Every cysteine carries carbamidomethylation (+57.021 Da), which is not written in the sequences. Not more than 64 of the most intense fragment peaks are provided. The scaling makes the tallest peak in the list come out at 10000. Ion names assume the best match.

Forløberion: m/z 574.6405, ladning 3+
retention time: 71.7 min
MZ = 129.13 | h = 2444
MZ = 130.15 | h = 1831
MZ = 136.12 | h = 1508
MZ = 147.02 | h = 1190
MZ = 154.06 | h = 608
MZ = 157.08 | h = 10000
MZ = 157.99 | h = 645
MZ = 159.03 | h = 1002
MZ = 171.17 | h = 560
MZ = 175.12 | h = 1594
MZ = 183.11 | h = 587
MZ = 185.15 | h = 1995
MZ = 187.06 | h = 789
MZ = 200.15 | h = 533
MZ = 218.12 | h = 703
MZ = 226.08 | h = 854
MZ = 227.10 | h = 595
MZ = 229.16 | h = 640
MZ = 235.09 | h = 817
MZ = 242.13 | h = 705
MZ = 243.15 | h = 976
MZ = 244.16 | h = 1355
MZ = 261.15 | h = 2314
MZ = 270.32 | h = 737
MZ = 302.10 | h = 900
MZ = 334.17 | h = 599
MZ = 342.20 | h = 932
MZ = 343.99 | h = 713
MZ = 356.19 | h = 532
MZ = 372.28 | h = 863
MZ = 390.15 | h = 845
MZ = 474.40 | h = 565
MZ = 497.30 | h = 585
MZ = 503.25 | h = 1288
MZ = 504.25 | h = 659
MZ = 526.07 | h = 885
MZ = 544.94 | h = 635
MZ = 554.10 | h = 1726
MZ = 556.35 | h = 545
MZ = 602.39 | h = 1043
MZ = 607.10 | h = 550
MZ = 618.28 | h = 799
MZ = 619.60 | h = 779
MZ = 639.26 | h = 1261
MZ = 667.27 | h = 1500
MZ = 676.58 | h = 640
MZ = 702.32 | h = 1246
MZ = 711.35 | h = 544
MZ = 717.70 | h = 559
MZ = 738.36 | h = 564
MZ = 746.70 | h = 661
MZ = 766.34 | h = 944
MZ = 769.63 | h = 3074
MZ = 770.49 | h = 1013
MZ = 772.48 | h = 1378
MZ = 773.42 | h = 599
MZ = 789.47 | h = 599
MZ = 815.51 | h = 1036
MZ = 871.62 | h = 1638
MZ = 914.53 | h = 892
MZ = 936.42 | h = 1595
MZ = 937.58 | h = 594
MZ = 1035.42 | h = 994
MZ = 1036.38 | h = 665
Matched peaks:
147.02	y1
261.15	y2
390.15	y3
503.25	y4
602.39	y5
772.48	y7
871.62	y8
676.58	y12(2+)
769.63	y14(2+)
185.15	b2
242.13	b3
738.36	b7
129.13	y1-18
243.15	y2-18
244.16	y2-17
372.28	y3-18
157.08	a2
667.27	b13(2+) or y12-18(2+)
773.42	y7 iso1
Interpretation: AIGEDDHLVGLVLENK
Estimated probability: 0.99
Next best: none found
Molecular formula: C75H124N20O26 | Monoisotopic mass: 1720.8996 Da | Matched intensity: 48% | Neutral mass: 1720.900 Da | Order not shown by the fragments: A1-I2, D5-H7, G10-L11

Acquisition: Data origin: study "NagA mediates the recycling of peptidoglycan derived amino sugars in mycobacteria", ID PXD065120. Sample source (organism): Mycolicibacterium smegmatis. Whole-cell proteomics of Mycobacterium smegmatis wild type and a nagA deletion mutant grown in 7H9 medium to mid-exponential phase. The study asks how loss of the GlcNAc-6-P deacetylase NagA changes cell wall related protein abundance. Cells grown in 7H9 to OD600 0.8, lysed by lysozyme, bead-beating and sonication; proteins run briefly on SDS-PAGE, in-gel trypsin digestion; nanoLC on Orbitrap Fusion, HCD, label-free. Sample details: material: whole cells; medium: Middlebrook 7H9; time: mid-exponential phase (OD600 0.8); genotype: nagA deletion mutant. The protein sample was treated with trypsin for digestion. Spectra were acquired on Orbitrap Fusion. Expect fragment mass errors of up to 0.5 m/z.